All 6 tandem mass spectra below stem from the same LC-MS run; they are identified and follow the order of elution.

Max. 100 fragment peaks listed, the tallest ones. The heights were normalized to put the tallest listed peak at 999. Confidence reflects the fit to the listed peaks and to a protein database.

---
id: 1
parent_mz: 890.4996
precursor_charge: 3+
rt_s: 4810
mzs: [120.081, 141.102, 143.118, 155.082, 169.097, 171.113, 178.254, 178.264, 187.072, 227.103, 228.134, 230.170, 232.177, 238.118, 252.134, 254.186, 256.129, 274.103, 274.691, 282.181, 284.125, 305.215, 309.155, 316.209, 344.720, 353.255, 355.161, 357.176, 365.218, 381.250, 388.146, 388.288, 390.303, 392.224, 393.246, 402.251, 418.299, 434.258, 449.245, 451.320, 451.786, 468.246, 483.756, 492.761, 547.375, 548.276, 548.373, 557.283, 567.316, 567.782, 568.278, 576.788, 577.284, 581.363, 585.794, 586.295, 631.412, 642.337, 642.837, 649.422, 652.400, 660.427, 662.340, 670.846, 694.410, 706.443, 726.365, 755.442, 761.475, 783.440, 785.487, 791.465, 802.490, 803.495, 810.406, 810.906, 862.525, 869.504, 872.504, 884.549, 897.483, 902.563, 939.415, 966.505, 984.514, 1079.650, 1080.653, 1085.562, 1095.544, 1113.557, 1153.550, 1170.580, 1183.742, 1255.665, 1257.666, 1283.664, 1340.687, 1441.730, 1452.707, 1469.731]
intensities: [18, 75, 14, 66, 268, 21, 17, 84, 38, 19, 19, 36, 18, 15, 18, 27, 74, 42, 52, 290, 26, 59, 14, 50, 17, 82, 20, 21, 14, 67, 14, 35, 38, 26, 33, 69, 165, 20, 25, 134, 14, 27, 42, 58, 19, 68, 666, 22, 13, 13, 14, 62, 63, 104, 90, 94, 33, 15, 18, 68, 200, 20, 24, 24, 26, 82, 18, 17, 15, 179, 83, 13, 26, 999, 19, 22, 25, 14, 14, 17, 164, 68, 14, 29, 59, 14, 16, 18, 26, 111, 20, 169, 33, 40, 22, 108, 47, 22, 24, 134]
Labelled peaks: y1 at 451.320, y2 at 548.373, y2^2 at 274.691, y3 at 649.422, y4 at 706.443, y5 at 803.495, y5^2 at 402.251, y6 at 902.563, y6^2 at 451.786, b1 at 418.299, b2 at 581.363, b3 at 652.400, b4 at 783.440, b5 at 897.483, b6 at 984.514, b7 at 1113.557, b8 at 1170.580, b9 at 1283.664, b10 at 1340.687, b11 at 1469.731, y3-H2O at 631.412, y3-H2O^2 at 316.209, y4-H2O^2 at 344.720, y5-H2O at 785.487, y5-H2O^2 at 393.246, y6-H2O at 884.549, b6-H2O at 966.505, b7-H2O at 1095.544, b8-NH3 at 1153.550, b11-NH3 at 1452.707, a1 at 390.303, a4 at 755.442, a7 at 1085.562, a9 at 1255.665, a11 at 1441.730, int(GL-CO) at 143.118, int(PG) at 155.082, int(GL) at 171.113, int(EG) at 187.072, int(GLG) at 228.134, int(PGT-H2O) at 238.118, int(PGT) at 256.129, int(SEG) at 274.103, int(EGLG) at 357.176, int(ALVP) at 381.250, int(NSEG) at 388.146, intact tag at 305.215
Proposed peptide: (+304.21)-IYAMNSEGLGEP(+15.99)ALVPGTPK(+304.21) at M+1
Conf.: 0.90
Formula: C107[13C]14H196N24[15N]4O36S
Explained intensity: 68%

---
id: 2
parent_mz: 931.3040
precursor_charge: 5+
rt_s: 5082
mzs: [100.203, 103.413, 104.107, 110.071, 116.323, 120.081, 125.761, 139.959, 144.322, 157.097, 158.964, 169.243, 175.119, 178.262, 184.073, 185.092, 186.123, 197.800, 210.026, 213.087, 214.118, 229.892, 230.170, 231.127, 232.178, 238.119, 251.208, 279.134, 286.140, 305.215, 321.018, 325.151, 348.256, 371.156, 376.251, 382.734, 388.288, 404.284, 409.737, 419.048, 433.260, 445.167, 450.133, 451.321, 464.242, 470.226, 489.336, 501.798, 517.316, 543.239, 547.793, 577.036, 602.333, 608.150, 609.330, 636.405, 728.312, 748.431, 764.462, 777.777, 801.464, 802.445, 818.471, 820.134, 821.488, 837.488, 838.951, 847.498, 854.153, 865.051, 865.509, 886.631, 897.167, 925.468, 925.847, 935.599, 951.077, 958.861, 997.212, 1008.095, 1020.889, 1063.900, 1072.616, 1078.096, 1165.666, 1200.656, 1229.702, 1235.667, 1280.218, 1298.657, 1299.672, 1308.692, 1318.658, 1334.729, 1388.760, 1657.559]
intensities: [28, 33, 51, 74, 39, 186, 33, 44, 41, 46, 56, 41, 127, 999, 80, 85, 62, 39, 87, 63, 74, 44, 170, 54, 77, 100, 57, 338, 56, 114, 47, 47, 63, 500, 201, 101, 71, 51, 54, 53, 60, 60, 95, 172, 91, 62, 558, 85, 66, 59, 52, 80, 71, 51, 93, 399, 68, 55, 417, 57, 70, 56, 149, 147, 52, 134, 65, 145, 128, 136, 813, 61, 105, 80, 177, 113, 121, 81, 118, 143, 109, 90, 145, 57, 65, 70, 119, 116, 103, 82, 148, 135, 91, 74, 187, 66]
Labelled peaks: y1 at 175.119, y5 at 935.599, y9^2 at 865.051, y9^3 at 577.036, y11^2 at 951.077, y12^2 at 1008.095, y13^2 at 1072.616, y14^3 at 748.431, y15^2 at 1165.666, y17^2 at 1229.702, y17^3 at 820.134, y18^2 at 1280.218, y20^3 at 925.847, y21^3 at 958.861, b1 at 376.251, b2 at 489.336, b3 at 636.405, b4 at 764.462, b5 at 865.509, b9 at 1235.667, b10 at 1334.729, b5-H2O at 847.498, a1 at 348.256, int(TPS) at 286.140, int(PSAD) at 371.156, int(PSADV) at 470.226, Imm-F at 120.081, intact tag at 305.215
Proposed peptide: (+304.21)-ALFQTPSADVEEANVSETGASVENGDK(+304.21)TFISQLK(+304.21)R at M+1
Conf.: 0.95
Formula: C184[13C]21H331N47[15N]6O68
Explained intensity: 45%
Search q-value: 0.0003

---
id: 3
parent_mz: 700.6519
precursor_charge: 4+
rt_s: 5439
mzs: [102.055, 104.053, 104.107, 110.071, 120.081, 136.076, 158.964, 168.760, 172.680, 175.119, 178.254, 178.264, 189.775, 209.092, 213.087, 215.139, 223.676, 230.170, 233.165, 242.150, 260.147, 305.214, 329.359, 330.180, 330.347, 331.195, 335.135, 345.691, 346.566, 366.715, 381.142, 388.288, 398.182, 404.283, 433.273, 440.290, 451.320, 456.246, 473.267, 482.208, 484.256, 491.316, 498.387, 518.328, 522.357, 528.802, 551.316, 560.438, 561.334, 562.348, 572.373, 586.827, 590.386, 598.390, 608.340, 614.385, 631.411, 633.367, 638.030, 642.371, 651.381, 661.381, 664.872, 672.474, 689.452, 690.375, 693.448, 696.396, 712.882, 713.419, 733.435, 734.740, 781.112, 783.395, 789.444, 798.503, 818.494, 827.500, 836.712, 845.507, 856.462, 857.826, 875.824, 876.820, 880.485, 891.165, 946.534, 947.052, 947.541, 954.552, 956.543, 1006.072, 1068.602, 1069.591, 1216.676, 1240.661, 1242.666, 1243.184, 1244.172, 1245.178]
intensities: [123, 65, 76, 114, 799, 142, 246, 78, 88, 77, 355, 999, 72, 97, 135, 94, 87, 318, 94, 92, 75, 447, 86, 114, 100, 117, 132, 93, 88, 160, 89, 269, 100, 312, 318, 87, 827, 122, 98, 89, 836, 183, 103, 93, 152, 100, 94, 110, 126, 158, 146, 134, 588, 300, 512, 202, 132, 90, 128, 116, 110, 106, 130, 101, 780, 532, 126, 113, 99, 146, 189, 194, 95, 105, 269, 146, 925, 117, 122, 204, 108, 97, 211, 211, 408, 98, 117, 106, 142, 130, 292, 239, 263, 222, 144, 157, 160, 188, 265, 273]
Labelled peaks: y1 at 451.320, y2 at 598.390, y7^2 at 733.435, y11^2 at 956.543, y11^3 at 638.030, y12^2 at 1006.072, b1 at 433.273, b2 at 561.334, b3 at 690.375, b4 at 789.444, y11-H2O^2 at 947.541, precursor-NH3^4 at 696.396, int(QEVV) at 456.246, Imm-E at 102.055, Imm-F at 120.081, intact tag at 305.214
Proposed peptide: (+304.21)-QQEVVGFLEANK(+304.21)IDFK(+304.21) + a sodium ion in place of a proton (+21.982 Da) (site open)
Conf.: 0.90

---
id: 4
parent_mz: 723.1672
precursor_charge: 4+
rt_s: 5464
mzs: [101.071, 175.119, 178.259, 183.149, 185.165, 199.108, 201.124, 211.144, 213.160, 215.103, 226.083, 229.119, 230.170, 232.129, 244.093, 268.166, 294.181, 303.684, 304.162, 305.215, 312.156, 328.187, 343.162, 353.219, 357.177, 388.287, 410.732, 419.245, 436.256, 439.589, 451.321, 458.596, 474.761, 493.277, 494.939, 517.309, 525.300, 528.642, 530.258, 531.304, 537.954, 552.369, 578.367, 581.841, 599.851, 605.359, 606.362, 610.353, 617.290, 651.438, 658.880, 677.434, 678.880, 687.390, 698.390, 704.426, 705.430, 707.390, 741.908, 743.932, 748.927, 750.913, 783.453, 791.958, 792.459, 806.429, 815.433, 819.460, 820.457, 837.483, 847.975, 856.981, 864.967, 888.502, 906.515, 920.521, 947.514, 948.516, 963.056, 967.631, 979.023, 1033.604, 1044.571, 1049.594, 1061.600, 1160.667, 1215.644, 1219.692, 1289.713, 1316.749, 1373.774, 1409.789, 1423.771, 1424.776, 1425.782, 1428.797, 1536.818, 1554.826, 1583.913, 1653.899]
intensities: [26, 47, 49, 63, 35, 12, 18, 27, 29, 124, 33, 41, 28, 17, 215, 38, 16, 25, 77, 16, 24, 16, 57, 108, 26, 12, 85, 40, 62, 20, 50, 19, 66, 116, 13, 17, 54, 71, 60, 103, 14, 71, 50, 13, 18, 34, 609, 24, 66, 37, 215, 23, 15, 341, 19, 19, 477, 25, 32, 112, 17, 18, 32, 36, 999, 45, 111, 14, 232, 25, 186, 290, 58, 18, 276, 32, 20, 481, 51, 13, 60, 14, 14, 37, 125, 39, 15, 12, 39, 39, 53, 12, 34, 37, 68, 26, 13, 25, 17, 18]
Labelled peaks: y1 at 175.119, y2 at 304.162, y4 at 530.258, y5 at 617.290, y6 at 1049.594, y6^2 at 525.300, y7^2 at 581.841, y8 at 1219.692, y8^2 at 610.353, y9 at 1316.749, y9^2 at 658.880, y9^3 at 439.589, y10 at 1373.774, y10^2 at 687.390, y10^3 at 458.596, y11^2 at 743.932, b1 at 436.256, b2 at 493.277, b3 at 606.362, b4 at 705.430, b5 at 820.457, b6 at 948.516, b7 at 1061.600, b8 at 1160.667, b9 at 1289.713, y10-NH3^2 at 678.880, b7-NH3 at 1044.571, a3 at 578.367, a4 at 677.434, a5 at 792.459, a6 at 920.521, a7 at 1033.604, int(LV-CO) at 185.165, int(VE-CO) at 201.124, int(LV) at 213.160, int(VD) at 215.103, int(VE) at 229.119, int(DQ) at 244.093, int(LGP) at 268.166, int(LVD) at 328.187, int(VDQ) at 343.162, int(DQL) at 357.177, Imm-Q at 101.071, intact tag at 305.215
Proposed peptide: (+304.21)-MGLVDQLVEP(+15.99)LGPGIK(+304.21)SPEER at M+1
Conf.: 0.90
Formula: C115[13C]14H216N28[15N]4O39S
Explained intensity: 66%

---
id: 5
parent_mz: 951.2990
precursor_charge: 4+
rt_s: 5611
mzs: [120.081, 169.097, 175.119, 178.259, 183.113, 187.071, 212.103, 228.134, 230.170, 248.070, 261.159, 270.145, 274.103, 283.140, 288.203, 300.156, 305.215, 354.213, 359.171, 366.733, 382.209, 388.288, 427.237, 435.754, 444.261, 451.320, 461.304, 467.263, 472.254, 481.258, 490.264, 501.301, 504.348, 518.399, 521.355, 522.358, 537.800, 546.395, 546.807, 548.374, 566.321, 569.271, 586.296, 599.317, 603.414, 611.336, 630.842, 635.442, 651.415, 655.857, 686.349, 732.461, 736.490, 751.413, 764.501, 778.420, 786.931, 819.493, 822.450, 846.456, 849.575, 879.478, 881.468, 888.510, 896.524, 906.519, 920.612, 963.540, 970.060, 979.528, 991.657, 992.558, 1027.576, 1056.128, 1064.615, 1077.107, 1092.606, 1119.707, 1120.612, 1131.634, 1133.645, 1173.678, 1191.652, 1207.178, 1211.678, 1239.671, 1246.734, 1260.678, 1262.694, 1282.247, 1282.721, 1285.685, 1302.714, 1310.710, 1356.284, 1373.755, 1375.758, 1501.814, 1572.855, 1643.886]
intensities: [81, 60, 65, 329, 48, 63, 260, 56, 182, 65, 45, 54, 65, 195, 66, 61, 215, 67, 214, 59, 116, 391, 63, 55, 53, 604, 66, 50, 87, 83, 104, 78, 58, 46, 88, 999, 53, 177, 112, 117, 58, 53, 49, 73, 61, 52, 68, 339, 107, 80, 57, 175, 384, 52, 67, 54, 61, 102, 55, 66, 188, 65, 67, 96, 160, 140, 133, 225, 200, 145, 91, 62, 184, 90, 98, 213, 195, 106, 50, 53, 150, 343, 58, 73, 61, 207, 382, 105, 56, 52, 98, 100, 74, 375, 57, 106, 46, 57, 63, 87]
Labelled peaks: y1 at 451.320, y2 at 522.358, y3 at 635.442, y4 at 736.490, y5 at 849.575, y6 at 920.612, y7 at 991.657, y8 at 1119.707, y14^2 at 1056.128, y18^2 at 1246.734, y19^2 at 1282.247, b2 at 546.395, b3 at 603.414, b4 at 732.461, b4^2 at 366.733, b5 at 819.493, b6 at 979.528, b6^2 at 490.264, b7 at 1092.606, b7^2 at 546.807, b8 at 1239.671, b9 at 1310.710, b9^2 at 655.857, b13^2 at 846.456, b18^2 at 1285.685, y2-H2O at 504.348, b6-H2O^2 at 481.258, b7-H2O^2 at 537.800, b8-H2O^2 at 611.336, a2 at 518.399, a7 at 1064.615, a8 at 1211.678, a9 at 1282.721, int(AP) at 169.097, int(GE) at 187.071, int(SC(+57.02)) at 248.070, int(IF) at 261.159, int(GES) at 274.103, int(PAN) at 283.140, int(LGE) at 300.156, int(PANV) at 382.209, Imm-F at 120.081, intact tag at 305.215
Proposed peptide: K(+304.21)LGESC(+57.02)IFAPANVTSEK(+304.21)EIQAALTLAK(+304.21)
Conf.: 0.98
Formula: C151[13C]21H288N36[15N]6O50S
Explained intensity: 54%
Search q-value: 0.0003

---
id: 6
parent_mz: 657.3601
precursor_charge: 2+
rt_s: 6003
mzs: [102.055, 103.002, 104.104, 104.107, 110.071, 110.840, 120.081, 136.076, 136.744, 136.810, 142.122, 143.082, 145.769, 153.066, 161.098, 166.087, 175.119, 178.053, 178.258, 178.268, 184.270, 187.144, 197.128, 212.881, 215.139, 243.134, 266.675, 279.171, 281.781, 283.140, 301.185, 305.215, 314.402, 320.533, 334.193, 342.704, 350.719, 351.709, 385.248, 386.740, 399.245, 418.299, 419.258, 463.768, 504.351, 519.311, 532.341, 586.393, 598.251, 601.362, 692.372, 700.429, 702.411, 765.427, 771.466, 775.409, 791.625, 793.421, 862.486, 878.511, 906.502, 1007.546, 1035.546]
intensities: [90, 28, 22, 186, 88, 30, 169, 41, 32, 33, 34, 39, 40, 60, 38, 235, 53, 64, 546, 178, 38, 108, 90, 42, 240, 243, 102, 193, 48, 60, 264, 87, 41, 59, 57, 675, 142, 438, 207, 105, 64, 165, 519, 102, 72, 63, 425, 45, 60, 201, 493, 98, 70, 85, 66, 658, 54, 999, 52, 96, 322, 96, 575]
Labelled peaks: y1 at 166.087, y2 at 279.171, b1 at 419.258, b2 at 532.341, b3 at 692.372, b4 at 793.421, b5 at 906.502, b6 at 1035.546, b4-H2O at 775.409, a2 at 504.351, a4 at 765.427, a5 at 878.511, a6 at 1007.546, int(TL-CO) at 187.144, int(TL-H2O) at 197.128, int(TL) at 215.139, int(LE) at 243.134, Imm-E at 102.055, Imm-F at 120.081, intact tag at 305.215
Proposed peptide: (+304.21)-NLC(+57.02)TLELF
Conf.: 0.99
Formula: C53[13C]7H97N11[15N]2O17S
Explained intensity: 55%
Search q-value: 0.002

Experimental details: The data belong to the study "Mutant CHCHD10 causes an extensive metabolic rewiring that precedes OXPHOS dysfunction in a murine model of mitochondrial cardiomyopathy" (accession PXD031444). organism=Mus musculus. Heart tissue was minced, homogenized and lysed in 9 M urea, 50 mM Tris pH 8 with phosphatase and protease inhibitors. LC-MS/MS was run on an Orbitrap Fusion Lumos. Protein cleavage by trypsin. Mass spectrometer: Orbitrap Fusion Lumos. Fragmentation method: HCD.